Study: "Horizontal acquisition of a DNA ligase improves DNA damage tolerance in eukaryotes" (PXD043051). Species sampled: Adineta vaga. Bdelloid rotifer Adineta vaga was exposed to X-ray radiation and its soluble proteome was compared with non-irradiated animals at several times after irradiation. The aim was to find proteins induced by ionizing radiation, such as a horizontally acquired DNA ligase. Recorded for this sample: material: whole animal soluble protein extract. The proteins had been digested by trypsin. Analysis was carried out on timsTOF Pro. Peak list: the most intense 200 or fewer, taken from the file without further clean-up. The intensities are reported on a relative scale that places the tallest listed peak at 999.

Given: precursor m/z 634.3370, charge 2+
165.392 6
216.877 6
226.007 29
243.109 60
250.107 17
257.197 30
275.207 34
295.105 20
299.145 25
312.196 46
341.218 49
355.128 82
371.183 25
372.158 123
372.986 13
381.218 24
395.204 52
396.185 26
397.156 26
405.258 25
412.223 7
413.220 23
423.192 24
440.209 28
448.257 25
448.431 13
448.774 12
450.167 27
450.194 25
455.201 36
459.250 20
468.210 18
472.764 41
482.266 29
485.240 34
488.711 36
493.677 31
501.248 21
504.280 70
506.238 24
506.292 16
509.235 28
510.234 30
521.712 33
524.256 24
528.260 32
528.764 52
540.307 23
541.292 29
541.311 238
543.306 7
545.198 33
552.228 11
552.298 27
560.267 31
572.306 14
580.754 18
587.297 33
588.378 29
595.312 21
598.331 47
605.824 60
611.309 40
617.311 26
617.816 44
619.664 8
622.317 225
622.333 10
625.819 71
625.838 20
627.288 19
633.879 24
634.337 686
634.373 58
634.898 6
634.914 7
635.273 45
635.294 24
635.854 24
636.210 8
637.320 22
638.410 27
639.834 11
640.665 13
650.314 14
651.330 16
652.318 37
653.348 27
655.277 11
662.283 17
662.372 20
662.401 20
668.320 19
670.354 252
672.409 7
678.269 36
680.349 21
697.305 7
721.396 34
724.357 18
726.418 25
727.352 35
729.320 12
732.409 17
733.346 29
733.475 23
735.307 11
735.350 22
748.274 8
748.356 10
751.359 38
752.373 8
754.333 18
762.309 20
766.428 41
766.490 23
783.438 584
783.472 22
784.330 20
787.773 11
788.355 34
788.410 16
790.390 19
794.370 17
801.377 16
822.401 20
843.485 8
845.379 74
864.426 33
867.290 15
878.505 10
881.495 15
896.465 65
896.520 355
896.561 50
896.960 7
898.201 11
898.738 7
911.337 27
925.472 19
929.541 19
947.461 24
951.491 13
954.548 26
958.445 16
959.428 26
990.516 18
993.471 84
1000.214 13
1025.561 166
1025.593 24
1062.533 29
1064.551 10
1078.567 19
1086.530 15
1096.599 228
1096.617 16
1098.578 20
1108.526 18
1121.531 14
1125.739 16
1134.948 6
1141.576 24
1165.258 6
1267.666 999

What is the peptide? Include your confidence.
GNAEILEHEKK
Confidence: 99%

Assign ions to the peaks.
y2 (275.207); y4 (541.311); y5 (670.354); y6 (783.438); y7 (896.520); y8 (1025.561); y9 (1096.599); y10++ (605.824); b3 (243.109); b4 (372.158); b5 (485.240); b6 (598.331); b7 (727.352); b8 (864.426); b9 (993.471); y2-H2O (257.197); y7-H2O (878.505); y8-H2O++ (504.280); b4-NH3 (355.128); b5-NH3 (468.210); prec-NH3++ (625.819); prec++ (634.337); prec (1267.666); int. HEK (395.204); int. LEHE (509.235)

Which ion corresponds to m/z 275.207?
m/z 275.207, ion y2, the last 2 residues (KK), charge 1+.

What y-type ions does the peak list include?
y2, y4, y5, y6, y7, y8, y9 and y10.